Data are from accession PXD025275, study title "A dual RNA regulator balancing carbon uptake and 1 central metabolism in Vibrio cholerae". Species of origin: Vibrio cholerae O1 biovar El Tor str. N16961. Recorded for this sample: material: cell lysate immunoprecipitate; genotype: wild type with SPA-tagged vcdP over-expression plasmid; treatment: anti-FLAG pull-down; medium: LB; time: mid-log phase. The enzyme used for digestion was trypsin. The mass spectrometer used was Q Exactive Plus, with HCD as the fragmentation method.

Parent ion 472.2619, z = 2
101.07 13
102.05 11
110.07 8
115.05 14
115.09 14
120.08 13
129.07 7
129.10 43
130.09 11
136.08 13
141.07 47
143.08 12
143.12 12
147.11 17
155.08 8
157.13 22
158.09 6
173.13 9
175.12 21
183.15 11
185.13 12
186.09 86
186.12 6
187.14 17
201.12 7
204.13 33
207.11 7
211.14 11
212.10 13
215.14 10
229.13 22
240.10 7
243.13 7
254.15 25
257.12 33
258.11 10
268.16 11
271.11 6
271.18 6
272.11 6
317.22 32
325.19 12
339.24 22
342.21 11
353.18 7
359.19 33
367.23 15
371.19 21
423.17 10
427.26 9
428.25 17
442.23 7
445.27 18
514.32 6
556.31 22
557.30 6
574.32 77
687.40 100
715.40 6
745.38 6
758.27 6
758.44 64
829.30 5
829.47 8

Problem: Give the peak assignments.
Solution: imm. Q (101.07); imm. E (102.05); b2 (115.05); internal-AA-CO (115.09); internal-GA (129.07); y1-H2O (129.10); y1-NH3 (130.09); internal-AA (143.08); y1 (147.11); internal-AL-CO (157.13); a3 (158.09); internal-AL (185.13); b3 (186.09); y2-H2O (186.12); y2 (204.13); internal-LE-CO (215.14); a4 (229.13); internal-EQ-H2O (240.10); internal-LE (243.13); b4 (257.12); internal-EQ (258.11); y3 (317.22); internal-LEQ-H2O (353.18); internal-LEQ (371.19); y4-H2O (427.26); y4-NH3 (428.25); internal-ALEQ (442.23); y4 (445.27); y5-H2O (556.31); y5 (574.32); y6 (687.40); y7 (758.44); y8 (829.47)

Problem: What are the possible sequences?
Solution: GGAALEQLGK (high)

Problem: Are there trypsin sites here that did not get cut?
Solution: Zero.

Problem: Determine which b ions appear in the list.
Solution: b2, b3 and b4.

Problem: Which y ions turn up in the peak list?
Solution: y1, y2, y3, y4, y5, y6, y7 and y8.

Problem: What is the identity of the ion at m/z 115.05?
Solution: That's b2 at m/z 115.05, in other words the first 2 residues (GG), charge 1+.